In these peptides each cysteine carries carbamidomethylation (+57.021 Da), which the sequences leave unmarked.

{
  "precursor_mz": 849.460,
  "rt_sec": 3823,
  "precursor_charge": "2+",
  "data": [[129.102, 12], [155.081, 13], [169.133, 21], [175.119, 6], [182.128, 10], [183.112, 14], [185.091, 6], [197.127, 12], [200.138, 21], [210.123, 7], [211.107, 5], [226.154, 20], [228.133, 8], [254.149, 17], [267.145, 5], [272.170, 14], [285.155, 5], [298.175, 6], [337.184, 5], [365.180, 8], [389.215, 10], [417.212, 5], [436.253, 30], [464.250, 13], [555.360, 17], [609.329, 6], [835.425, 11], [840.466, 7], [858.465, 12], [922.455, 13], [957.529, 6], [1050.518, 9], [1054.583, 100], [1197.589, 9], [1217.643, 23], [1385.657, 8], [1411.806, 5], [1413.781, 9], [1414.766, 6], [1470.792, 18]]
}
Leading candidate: QVGPVYPVTSDIAVPR [firm, 99%]
Modifications: none | Formula: C77H124N20O23 | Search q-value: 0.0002 | Source protein: Probable E3 ubiquitin-protein ligase DTX2 (Dtx2, Q8R3P2) | Species: Mus musculus | Order taken from the database: Q1-V2, P4-V5, T9-D11, I12-V14
What each peak is:
GP internal 155.08
PV-CO internal 169.13
y1 175.12
PV internal 197.13
a2 200.14
b2-H2O 210.12
b2-NH3 211.11
b2 228.13
VGP internal 254.15
b3-H2O 267.15
y2 272.17
b3 285.16
PVT internal 298.18
b4-NH3 365.18
GPVY internal 417.21
b5-NH3 464.25
y5 555.36
y11²⁺ 609.33
b8 840.47
y8 858.47
y9 957.53
y10 1054.58
y11 1217.64
y13 1413.78
y14 1470.79

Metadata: Sampled organism(s): Mus musculus. The sample: material: male germ cells; fraction: fraction 3. Protease used: trypsin. MS/MS on Q Exactive HF, fragmentation by HCD.